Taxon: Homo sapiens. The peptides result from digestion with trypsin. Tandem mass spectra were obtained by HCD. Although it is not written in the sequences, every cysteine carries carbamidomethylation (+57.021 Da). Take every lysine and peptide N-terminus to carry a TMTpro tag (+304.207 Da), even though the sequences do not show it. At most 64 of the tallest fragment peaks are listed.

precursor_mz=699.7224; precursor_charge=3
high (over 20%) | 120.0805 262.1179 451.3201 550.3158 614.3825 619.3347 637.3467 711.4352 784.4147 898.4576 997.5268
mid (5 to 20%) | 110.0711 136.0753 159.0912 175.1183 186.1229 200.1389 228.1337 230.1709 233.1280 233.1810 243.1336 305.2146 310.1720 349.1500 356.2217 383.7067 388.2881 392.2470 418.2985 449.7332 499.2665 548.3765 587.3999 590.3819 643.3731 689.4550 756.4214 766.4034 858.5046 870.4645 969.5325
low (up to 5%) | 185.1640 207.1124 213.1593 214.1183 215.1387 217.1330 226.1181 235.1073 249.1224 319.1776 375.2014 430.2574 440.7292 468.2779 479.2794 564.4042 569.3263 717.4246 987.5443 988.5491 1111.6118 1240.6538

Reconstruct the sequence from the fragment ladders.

With a charge of 3+, the precursor at m/z 699.7224 amounts to 2096.145 Da as a neutral molecule.

y ions, from the C-terminus, starting at water plus a proton (19.018):
y1 451.3201: +432.3023 = K(+304.21)
y2 614.3825: +163.0624 = Y
y3 711.4352: +97.0527 = P
y4 858.5046: +147.0694 = F
y5 987.5443: +129.0397 = E
Step from the final y ion to the whole peptide (MH+): 1109.61 = an unresolved gap

b ladder, read from the N-terminal end, beginning with a proton (1.007):
b1 392.2470: +391.2397 = S with the terminal +304.21
b2 479.2794: +87.0324 = S
b3 550.3158: +71.0364 = A
b4 637.3467: +87.0309 = S
b5 784.4147: +147.0680 = F
b6 898.4576: +114.0429 = N
b7 997.5268: +99.0692 = V

b 997.5268 plus y 987.5443 differs from the neutral mass plus two protons by 113.09 = L/I

Assigned peptide SSASFNVIEFPYK, theoretical mass 2096.144 Da. The masses do not tell L from I, so that choice is not read from the ladders.

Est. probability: 0.99
Fragment assignments:
451.3201 → y1
614.3825 → y2
711.4352 → y3
356.2217 → y3 2+
858.5046 → y4
987.5443 → y5
392.2470 → b1
479.2794 → b2
550.3158 → b3
637.3467 → b4
784.4147 → b5
898.4576 → b6
997.5268 → b7
969.5325 → y5-H2O
619.3347 → b4-H2O
766.4034 → b5-H2O
756.4214 → a5
870.4645 → a6
185.1640 → int. VI-CO
186.1229 → int. NV-CO
207.1124 → int. SF-CO
213.1593 → int. VI
214.1183 → int. NV
215.1387 → int. IE-CO
235.1073 → int. SF
243.1336 → int. IE
262.1179 → int. FN
349.1500 → int. SFN
120.0805 → immonium F
136.0753 → immonium Y
305.2146 → whole tag
988.5491 → y5 13C